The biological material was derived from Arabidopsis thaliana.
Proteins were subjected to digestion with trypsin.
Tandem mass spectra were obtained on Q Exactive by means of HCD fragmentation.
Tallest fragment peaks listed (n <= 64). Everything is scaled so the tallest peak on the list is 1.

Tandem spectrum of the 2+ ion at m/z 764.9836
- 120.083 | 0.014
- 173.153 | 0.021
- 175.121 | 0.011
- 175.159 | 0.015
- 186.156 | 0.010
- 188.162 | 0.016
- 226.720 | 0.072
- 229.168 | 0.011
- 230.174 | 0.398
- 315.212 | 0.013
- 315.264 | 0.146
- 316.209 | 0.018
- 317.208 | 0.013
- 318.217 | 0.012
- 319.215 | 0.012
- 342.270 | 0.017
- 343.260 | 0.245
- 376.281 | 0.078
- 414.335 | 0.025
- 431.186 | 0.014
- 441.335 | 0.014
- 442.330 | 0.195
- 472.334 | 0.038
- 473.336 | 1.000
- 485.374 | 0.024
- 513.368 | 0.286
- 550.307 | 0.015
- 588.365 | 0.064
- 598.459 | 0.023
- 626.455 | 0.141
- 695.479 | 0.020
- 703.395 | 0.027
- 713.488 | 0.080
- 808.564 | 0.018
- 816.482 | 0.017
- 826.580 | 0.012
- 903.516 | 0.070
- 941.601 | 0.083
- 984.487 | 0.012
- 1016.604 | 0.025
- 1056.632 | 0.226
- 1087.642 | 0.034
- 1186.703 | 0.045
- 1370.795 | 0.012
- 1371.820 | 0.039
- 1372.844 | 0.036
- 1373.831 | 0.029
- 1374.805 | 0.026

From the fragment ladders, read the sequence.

The precursor at m/z 764.9836, charge 2+, has a neutral mass of 1527.953 Da.

Reading from the C-terminal end, the y series starts at water plus a proton (19.018):
y1 376.281: +357.263 = K(+229.16)
y2 473.336: +97.055 = P
y3 588.365: +115.029 = D
y4 703.395: +115.030 = D
y5 816.482: +113.087 = L/I
y6 903.516: +87.034 = S
y7 1016.604: +113.088 = L/I
y8 1087.642: +71.038 = A
y9 1186.703: +99.061 = V
Final y -> MH+: 342.26 = L/I with the terminal +229.16

b series read N-terminus first; origin at a proton (1.007):
b1 343.260: +342.253 = L/I with the terminal +229.16
b2 442.330: +99.070 = V
b3 513.368: +71.038 = A
b4 626.455: +113.087 = L/I
b5 713.488: +87.033 = S
b6 826.580: +113.092 = L/I
b7 941.601: +115.021 = D
b8 1056.632: +115.031 = D
What remains between the final b ion and the whole peptide (MH+, less water)? 454.32 = tentatively K(+229.16) + P, order unknown

The matched peptide is [TMT6plex]-IVAISLDDPK[TMT6plex], calculated mass 1527.928 Da. The mass differences alone cannot distinguish L from I.

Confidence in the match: near certain
What each peak is: 376.281 y1 | 473.336 y2 | 588.365 y3 | 703.395 y4 | 816.482 y5 | 903.516 y6 | 1016.604 y7 | 1087.642 y8 | 1186.703 y9 | 343.260 b1 | 442.330 b2 | 513.368 b3 | 626.455 b4 | 713.488 b5 | 826.580 b6 | 941.601 b7 | 1056.632 b8 | 695.479 b5-H2O | 808.564 b6-H2O | 315.264 a1 | 414.335 a2 | 485.374 a3 | 598.459 a4 | 431.186 internal SLDD | 230.174 whole tag